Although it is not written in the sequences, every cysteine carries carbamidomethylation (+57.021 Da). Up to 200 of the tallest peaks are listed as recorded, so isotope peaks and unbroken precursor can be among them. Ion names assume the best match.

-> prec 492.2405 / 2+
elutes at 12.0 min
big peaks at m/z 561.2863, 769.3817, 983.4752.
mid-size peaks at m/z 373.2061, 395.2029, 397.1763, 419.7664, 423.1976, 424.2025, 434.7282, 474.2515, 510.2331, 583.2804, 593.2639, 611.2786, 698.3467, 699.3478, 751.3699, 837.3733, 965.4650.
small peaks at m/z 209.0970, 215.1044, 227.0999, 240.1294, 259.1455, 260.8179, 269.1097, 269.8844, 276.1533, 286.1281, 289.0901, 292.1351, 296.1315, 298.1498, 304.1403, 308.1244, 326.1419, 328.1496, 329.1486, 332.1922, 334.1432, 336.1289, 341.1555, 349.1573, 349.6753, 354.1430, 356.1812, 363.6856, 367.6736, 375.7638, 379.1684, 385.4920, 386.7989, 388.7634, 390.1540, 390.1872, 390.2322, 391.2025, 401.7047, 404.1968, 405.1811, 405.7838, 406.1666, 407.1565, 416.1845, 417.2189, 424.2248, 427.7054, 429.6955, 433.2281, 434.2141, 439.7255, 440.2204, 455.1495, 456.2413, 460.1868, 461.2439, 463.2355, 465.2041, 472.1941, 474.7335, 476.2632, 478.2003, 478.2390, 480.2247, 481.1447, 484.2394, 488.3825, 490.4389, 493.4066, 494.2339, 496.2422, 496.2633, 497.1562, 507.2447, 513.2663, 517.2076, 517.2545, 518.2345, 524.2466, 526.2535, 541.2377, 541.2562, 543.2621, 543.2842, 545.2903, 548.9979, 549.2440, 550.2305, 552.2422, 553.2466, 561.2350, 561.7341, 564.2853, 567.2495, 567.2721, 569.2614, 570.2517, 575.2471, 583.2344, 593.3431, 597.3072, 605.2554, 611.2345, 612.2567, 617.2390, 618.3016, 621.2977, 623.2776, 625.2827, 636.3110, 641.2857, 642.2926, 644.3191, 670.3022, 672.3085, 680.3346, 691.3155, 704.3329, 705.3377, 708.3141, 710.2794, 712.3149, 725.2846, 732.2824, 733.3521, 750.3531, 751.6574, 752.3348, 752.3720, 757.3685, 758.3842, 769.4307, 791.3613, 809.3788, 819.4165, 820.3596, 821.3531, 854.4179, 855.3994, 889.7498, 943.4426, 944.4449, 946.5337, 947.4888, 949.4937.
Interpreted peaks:
| m/z | ion |
|---|---|
| 276.1533 | y2 +EK |
| 373.2061 | y3 +P |
| 474.2515 | y4 +T |
| 561.2863 | y5 +S |
| 698.3467 | y6 +H |
| 349.6753 | y6²⁺ |
| 769.3817 | y7 +A |
| 434.7282 | y8²⁺ +V |
| 215.1044 | b2 +DV |
| 423.1976 | b4 +AH |
| 510.2331 | b5 +S |
| 611.2786 | b6 +T |
| 837.3733 | b8 +PE |
| 356.1812 | y3-NH3 |
| 456.2413 | y4-H2O |
| 543.2842 | y5-H2O |
| 680.3346 | y6-H2O |
| 751.3699 | y7-H2O |
| 405.1811 | b4-H2O |
| 593.2639 | b6-H2O |
| 395.2029 | a4 |
| 583.2804 | a6 |
| 809.3788 | a8 |
| 983.4752 | parent |
| 227.0999 | int PE |
| 328.1496 | int TPE |
| 699.3478 | y6 iso1 |
| 752.3720 | y7-H2O iso1 |
Proposed peptide: DVAHSTPEK
Assignment confidence: confident
Elemental formula: C41H66N12O16
Share of listed intensity explained: 61%
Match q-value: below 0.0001
Source protein: Succinate--CoA ligase [ADP-forming] subunit beta (sucC, B8GYZ1)
Precursor neutral mass: 982.466 Da

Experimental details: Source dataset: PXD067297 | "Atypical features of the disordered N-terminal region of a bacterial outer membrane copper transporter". The biological material was derived from Caulobacter vibrioides NA1000. The digestion used trypsin. Source instrument: timsTOF Pro.